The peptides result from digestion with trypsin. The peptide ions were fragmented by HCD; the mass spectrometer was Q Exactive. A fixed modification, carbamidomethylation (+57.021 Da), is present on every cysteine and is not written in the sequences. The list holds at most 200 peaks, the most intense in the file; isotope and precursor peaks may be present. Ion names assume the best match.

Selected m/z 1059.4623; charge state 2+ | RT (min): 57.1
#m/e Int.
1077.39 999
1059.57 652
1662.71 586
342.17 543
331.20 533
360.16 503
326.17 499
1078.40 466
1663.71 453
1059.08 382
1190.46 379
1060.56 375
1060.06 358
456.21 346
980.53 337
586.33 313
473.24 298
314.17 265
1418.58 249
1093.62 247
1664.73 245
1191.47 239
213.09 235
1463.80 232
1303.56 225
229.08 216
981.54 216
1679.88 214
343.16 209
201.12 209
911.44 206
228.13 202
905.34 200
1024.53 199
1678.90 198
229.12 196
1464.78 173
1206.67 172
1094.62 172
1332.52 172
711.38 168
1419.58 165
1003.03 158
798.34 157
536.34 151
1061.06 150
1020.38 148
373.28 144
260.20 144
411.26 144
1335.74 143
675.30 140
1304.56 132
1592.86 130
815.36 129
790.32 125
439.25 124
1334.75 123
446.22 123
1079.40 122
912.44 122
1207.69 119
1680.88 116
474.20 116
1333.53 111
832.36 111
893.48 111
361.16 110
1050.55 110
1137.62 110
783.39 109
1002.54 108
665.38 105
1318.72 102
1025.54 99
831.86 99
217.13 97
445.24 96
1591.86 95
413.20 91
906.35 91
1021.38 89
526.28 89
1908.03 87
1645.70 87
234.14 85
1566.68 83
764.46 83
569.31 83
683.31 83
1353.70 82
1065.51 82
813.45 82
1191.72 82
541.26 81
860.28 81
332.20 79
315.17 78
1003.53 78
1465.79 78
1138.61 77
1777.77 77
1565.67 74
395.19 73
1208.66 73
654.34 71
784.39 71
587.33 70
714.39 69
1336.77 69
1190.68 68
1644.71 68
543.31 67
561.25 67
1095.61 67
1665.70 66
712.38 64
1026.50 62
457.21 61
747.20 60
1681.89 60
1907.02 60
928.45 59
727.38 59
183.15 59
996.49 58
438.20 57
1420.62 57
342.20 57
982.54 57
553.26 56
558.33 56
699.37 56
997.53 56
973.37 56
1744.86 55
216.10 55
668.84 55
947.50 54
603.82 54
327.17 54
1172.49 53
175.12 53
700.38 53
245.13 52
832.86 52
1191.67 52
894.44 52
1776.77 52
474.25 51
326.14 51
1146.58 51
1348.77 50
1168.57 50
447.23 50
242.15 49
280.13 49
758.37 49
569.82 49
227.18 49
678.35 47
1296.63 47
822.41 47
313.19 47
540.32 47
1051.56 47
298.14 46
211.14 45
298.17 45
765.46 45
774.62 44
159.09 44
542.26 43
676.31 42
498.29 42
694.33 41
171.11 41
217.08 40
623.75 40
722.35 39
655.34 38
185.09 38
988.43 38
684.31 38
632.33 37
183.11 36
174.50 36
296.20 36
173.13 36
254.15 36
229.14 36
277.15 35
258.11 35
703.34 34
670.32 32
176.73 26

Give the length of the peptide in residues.
Length: 19 residues.

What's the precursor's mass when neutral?
2116.910 Da, obtained as 2 × (m/z − 1.00728).

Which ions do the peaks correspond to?
y2+ 234.14 | y3+ 331.20 | y4+ 446.22 | y5+ 561.25 | y6+ 675.30 | y7+ 790.32 | y8+ 905.34 | y9+ 1020.38 | y10+ 1077.39 | y11+ 1190.46 | y12+ 1303.56 | y13+ 1418.58 | y14+ 1565.67 | y15+ 1662.71 | y15++ 831.86 | y16+ 1776.77 | b2+ 229.08 | b3+ 342.17 | b4+ 456.21 | b5+ 553.26 | b7+ 815.36 | b8+ 928.45 | y3-H2O+ 313.19 | y15-H2O+ 1644.71 | y15-NH3+ 1645.70 | b4-H2O+ 438.20 | b6-NH3+ 683.31 | a3+ 314.17 | internal-DLL 342.20 | internal-DLN 343.16 | internal-PFD 360.16 | internal-PFDL 473.24 | internal-NPFD 474.20 | y3+ isotope 332.20 | internal-PFD isotope 361.16 | y4+ isotope 447.23 | b4+ isotope 457.21 | y6+ isotope 676.31 | b6-NH3+ isotope 684.31 | y15++ isotope 832.36 | y15++ 2nd isotope 832.86 | y9+ isotope 1021.38 | y10+ isotope 1078.40 | y10+ 2nd isotope 1079.40 | y11+ isotope 1191.47 | y12+ isotope 1304.56 | y13+ isotope 1419.58 | y14+ isotope 1566.68 | y15+ isotope 1663.71 | y16+ isotope 1777.77

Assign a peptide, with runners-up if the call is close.
[Acetyl]-ADLNPFDLLGDDDNDDPSK
Probability: 0.99